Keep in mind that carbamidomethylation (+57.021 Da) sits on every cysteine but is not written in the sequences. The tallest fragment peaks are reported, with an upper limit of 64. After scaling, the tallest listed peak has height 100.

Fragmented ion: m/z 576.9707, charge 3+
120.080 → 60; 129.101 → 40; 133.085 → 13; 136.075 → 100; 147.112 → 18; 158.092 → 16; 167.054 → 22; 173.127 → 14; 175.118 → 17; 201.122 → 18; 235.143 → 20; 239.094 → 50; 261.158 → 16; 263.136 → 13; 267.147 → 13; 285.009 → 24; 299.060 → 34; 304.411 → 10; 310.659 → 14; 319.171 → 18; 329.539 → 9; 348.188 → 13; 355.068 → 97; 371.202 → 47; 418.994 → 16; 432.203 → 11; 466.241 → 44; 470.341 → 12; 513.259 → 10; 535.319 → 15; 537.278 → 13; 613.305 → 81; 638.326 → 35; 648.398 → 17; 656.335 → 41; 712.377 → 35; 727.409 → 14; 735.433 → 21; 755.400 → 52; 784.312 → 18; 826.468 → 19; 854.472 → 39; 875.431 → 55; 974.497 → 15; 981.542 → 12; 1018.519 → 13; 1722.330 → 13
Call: RVDPSTVVYVFFSGR, 0.99
Theoretical neutral mass: 1727.8995 Da
Explained intensity: 58%
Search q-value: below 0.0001
Protein match: Uncharacterized protein (NITMOv2_0744, A0A0K2G8B8)
Protein's organism: Nitrospira moscoviensis
Measured neutral mass: 1727.890 Da
Fragment matches:
y1: 175.118
y3: 319.171
y4: 466.241
y5: 613.305
y6: 712.377
y7: 875.431
y8: 974.497
b3: 371.202
b6: 656.335
b7: 755.400
b8: 854.472
y1-NH3: 158.092
b2-NH3++: 120.080
b5-H2O: 537.278
b6-H2O: 638.326
a7: 727.409
int(TV-CO): 173.127
int(TV): 201.122
int(VY-CO): 235.143
int(VY): 263.136
Y immonium: 136.075

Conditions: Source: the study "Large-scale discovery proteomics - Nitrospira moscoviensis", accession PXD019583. Source organism: Nitrospira moscoviensis. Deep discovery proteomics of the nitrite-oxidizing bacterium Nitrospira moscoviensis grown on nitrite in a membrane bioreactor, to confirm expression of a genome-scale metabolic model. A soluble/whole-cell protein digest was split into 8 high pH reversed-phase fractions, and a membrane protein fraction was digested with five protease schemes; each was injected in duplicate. Sample details: run type: fraction series; strain: M-1; genome: NZ_CP011801.1; material: cells; medium: NOB mineral salts medium with nitrite; setting: membrane bioreactor, steady state; extract: soluble protein fraction, high pH reversed-phase fractionated; fraction: high pH fraction 8. Digestion protease: trypsin. Mass spectrometer: Q Exactive.